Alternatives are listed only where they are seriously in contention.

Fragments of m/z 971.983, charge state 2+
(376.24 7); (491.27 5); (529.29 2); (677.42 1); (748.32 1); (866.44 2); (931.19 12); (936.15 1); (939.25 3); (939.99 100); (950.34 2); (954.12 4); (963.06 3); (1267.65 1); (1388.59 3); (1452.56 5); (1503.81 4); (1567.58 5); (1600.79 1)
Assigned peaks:
376.24 y1 +K[+229.1629]
491.27 y2 +D
677.42 y4 +AD
748.32 y5 +A
529.29 b3 +[+229.1629]-LGE
866.44 b5 +M[+15.9949]W[+3.9949]
1452.56 b11
1567.58 b12 +D
963.06 prec-H2O(2+)
Best hit: [+229.1629]-LGEM[+15.9949]W[+3.9949]NNTAADDK[+229.1629] [0.40]
Precursor neutral mass: 1941.951 Da

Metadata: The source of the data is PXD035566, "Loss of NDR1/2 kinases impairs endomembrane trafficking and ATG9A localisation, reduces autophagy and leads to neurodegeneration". The specimen is from Mus musculus. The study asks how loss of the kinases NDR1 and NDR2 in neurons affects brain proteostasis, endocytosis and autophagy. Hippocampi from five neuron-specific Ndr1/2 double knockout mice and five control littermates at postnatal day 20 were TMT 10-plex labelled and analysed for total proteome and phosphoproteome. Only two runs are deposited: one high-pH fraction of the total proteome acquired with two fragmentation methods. Recorded for this sample: strain: C57BL/6J background; material: hippocampus; time: postnatal day 20; extract: total proteome (phospho-enrichment flow-through), high-pH reversed-phase fraction; tmt mix: 5 control and 5 Ndr1/2 double knockout hippocampi; fraction: high-pH fraction 4. Enzymatic digestion was performed using trypsin. These are CID spectra acquired on Orbitrap Eclipse. MS2 resolution: low (0.5 m/z tolerance).